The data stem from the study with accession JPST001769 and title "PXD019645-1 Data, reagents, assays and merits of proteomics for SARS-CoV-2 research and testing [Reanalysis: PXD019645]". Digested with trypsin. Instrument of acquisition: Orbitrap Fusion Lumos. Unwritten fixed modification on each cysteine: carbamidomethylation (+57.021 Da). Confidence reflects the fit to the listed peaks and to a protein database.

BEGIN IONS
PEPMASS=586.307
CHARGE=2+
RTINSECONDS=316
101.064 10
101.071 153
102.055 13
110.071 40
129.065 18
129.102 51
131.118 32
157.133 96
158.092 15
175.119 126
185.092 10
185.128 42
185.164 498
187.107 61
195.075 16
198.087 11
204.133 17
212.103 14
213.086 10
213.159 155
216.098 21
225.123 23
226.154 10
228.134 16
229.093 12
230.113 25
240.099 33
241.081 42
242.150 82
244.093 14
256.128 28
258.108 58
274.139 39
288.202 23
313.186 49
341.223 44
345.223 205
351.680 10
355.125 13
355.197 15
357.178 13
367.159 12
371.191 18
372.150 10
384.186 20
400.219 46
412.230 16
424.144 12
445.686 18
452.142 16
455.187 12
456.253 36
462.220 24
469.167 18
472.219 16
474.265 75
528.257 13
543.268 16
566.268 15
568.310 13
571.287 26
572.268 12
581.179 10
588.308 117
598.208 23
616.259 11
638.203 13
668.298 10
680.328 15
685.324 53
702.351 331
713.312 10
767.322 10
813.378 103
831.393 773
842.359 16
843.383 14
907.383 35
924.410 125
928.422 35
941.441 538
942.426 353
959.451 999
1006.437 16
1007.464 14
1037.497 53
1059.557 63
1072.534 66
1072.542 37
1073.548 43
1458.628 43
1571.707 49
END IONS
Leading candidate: VLQENNEGLR
Posterior probability: 0.99
Chemical formula: C48H82N16O18; Calculated mass: 1170.5993 Da; Intensity explained: 76%; Precursor neutral mass: 1170.599 Da; Order not fixed by the main ion series: none
Peak identities:
  175.119 y1
  288.202 y2
  345.223 y3
  474.265 y4
  588.308 y5
  702.351 y6
  351.680 y6(2+)
  831.393 y7
  959.451 y8
  1072.542 y9
  213.159 b2
  158.092 y1-NH3
  456.253 y4-H2O
  571.287 y5-NH3
  685.324 y6-NH3
  813.378 y7-H2O
  941.441 y8-H2O
  942.426 y8-NH3
  528.257 y9-NH3(2+)
  680.328 b6-H2O
  185.164 a2
  216.098 internal-EN-CO
  229.093 internal-NN
  230.113 internal-QE-CO
  240.099 internal-QE-H2O
  242.150 internal-LQ
  244.093 internal-EN
  258.108 internal-QE
  371.191 internal-LQE
  372.150 internal-QEN
  101.071 immonium Q
  102.055 immonium E
  1073.548 y9 isotope